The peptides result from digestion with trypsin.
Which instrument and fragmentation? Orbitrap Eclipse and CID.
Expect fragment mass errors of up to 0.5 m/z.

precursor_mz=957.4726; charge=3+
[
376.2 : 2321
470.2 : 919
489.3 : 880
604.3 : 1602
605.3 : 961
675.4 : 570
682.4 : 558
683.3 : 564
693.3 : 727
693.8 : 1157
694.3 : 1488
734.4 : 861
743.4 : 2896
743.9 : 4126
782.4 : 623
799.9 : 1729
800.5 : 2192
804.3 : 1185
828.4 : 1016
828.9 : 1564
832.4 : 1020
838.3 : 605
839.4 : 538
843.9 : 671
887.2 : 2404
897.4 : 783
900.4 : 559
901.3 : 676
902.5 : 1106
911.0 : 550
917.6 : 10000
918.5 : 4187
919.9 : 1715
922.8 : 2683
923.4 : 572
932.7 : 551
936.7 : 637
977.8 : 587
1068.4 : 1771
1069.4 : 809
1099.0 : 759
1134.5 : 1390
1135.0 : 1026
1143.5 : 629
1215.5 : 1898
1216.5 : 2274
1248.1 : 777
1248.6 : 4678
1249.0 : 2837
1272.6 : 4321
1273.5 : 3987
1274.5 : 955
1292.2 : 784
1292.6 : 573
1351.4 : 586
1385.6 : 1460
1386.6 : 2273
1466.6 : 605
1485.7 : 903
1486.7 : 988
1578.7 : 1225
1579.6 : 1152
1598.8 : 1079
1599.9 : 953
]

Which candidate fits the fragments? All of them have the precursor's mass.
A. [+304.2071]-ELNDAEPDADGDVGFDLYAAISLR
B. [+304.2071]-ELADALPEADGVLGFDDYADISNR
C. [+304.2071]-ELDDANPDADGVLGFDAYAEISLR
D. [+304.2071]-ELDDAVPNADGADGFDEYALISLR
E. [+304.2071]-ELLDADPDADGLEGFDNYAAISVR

Candidate B. Matched b and y ions by option: 0 for A, 18 for B, 1 for C, 0 for D and 0 for E.

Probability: 99%
Labelled peaks:
376.2,y3
489.3,y4
604.3,y5
675.4,y6
838.3,y7
1068.4,y9
1215.5,y10
1272.6,y11
1385.6,y12
693.3,y12++
828.9,y15++
804.3,b5
917.6,b6
1143.5,b8
1386.6,b11
1485.7,b12
1598.8,b13
799.9,b13++
828.4,b14++
1134.5,b19++
1248.6,b21++
1466.6,y13-H2O
919.9,y17-H2O++
918.5,b6 M+1
1273.5,y11 M+1
1486.7,b12 M+1
1599.9,b13 M+1